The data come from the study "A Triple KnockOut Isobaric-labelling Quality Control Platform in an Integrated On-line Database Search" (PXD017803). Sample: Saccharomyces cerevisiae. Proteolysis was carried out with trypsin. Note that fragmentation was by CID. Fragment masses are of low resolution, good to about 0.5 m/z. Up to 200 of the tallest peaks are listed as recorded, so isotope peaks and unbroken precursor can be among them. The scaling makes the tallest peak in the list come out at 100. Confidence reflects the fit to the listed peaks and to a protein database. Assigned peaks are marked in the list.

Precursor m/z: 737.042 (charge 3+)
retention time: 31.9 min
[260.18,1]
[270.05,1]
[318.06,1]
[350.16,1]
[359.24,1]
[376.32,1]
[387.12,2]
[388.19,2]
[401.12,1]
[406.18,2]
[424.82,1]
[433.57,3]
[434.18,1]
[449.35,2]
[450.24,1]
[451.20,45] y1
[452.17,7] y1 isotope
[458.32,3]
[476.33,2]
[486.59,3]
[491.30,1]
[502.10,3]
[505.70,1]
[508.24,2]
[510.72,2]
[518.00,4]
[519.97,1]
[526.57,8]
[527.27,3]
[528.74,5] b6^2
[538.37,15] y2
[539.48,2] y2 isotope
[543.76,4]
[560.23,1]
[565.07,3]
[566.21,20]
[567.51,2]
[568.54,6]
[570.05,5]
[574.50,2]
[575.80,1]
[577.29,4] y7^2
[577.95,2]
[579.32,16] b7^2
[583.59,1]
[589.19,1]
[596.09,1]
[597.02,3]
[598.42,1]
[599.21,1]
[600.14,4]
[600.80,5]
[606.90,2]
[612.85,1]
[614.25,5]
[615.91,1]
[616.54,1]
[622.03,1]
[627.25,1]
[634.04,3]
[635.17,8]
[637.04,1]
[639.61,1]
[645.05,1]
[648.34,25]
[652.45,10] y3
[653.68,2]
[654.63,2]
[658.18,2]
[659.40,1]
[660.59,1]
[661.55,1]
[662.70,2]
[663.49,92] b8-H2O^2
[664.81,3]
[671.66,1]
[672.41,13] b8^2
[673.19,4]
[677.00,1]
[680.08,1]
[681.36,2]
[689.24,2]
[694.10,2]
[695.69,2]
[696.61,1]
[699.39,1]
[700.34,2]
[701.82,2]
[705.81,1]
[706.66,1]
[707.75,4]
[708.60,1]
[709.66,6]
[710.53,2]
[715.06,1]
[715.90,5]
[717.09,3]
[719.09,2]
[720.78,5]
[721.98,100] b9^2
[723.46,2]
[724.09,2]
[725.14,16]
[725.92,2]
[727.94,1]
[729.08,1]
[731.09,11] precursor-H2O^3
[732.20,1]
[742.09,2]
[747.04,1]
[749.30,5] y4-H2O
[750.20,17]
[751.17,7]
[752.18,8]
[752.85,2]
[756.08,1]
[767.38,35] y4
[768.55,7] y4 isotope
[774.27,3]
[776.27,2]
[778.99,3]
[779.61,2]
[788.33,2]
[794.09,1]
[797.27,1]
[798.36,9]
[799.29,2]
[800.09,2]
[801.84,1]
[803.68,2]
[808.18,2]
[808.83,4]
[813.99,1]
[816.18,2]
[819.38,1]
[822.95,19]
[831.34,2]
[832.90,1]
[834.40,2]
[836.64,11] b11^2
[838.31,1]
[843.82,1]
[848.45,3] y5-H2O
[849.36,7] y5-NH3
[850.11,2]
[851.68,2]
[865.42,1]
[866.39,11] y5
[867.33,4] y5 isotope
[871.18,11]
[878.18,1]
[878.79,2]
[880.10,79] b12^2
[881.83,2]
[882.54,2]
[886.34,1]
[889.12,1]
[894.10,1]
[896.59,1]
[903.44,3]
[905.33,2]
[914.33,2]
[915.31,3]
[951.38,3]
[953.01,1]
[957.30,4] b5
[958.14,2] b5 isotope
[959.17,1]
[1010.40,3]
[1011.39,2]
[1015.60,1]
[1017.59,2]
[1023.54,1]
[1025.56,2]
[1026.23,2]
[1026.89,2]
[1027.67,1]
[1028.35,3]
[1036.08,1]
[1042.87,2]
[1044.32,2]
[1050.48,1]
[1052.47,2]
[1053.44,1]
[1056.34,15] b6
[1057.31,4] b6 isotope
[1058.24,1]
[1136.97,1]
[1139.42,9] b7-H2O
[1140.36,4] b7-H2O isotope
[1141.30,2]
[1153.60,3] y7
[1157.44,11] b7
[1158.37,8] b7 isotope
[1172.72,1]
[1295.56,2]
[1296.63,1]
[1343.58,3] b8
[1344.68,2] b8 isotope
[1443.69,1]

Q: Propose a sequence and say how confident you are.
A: (itraq8)-NMEDYVTWVDNSK(itraq8), near certain